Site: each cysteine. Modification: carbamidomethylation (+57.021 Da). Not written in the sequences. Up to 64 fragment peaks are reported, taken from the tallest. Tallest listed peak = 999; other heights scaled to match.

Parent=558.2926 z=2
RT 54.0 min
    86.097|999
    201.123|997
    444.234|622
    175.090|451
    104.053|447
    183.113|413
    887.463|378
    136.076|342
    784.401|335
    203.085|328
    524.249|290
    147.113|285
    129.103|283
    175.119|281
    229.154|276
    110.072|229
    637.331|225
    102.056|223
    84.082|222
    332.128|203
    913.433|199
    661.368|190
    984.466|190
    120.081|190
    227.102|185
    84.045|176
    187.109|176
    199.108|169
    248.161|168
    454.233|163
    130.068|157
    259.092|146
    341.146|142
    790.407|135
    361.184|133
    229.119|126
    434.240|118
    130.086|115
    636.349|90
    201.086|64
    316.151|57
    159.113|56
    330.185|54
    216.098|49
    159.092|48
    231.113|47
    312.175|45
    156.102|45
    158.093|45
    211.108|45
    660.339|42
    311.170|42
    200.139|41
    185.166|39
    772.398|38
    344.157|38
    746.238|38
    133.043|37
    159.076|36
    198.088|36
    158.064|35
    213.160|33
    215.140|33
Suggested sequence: EVPENLWTK
Confidence: high, 99%
Lower-ranked matches: none close
Chemical formula: C51H78N12O16; Intensity explained: 46%; Bonds covered: 6 of 8; Source protein: Acetyl-coenzyme A carboxylase carboxyl transferase subunit beta (accD, A1B3I5); Species: Paracoccus denitrificans; Neutral mass: 1114.571 Da; Residues the ladder does not order: E1-V2, N5-L6
Annotation:
imm. E-H2O	84.045
imm. K-NH3	84.082
imm. L/I	86.097
a1	102.056
y1-H2O	129.103
y1-NH3	130.086
y1	147.113
imm. W	159.092
a2	201.123
b2-H2O	211.108
b2	229.119
y2	248.161
internal PEN	341.146
y3	434.240
y7++	444.234
internal PENL	454.233
y5	661.368
y6-H2O	772.398
y6	790.407
y7	887.463

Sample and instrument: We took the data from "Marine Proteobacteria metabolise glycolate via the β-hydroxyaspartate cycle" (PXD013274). Organism: Paracoccus denitrificans PD1222. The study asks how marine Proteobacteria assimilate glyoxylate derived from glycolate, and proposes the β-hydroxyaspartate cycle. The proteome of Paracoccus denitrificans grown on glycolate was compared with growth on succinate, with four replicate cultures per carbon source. Sample conditions: strain: PD1222; material: cells; time: mid-exponential phase; extract: SDS lysate, tryptic peptides (SP3). Proteins were digested with trypsin. The experiment used Q Exactive as its mass spectrometer.